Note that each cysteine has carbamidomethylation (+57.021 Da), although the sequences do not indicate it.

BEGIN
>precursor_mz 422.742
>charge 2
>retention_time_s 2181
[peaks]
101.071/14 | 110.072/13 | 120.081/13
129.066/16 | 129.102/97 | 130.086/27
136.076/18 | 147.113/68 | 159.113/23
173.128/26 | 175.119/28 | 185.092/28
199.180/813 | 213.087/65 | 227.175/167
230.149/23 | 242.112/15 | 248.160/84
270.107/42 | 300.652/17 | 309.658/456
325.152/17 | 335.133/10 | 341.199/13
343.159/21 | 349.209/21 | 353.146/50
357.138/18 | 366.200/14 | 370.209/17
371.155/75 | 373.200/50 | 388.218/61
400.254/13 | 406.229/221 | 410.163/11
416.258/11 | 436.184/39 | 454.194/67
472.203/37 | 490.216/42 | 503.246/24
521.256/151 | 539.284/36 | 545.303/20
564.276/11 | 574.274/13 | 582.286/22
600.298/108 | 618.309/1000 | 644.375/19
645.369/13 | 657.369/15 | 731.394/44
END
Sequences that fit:
1. ILPDGTTK, 0.99
Modified residues: none; Monoisotopic mass: 843.4702 Da; Matched intensity: 84%; Backbone bonds with an ion: 7 of 7; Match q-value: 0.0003; Source protein: Lactase/phlorizin hydrolase (Lct, F8VPT3); Taxon: Mus musculus
Peak annotations:
m/z 129.102: y1-H2O
m/z 130.086: y1-NH3
m/z 147.113: y1
m/z 185.092: PD-CO internal
m/z 199.180: a2
m/z 213.087: PD internal
m/z 227.175: b2
m/z 230.149: y2-H2O
m/z 248.160: y2
m/z 270.107: PDG internal
m/z 300.652: y6-H2O++
m/z 309.658: y6++
m/z 349.209: y3
m/z 366.200: y7++
m/z 371.155: PDGT internal
m/z 388.218: y4-H2O
m/z 406.229: y4
m/z 472.203: PDGTT internal
m/z 503.246: y5-H2O
m/z 521.256: y5
m/z 600.298: y6-H2O
m/z 618.309: y6
m/z 731.394: y7

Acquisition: This one is from Mus musculus. The sample: genotype: wild type; material: intestine; extract: integral membrane fraction (carbonate-extracted); time: adult. The peptides come from proteins digested with trypsin.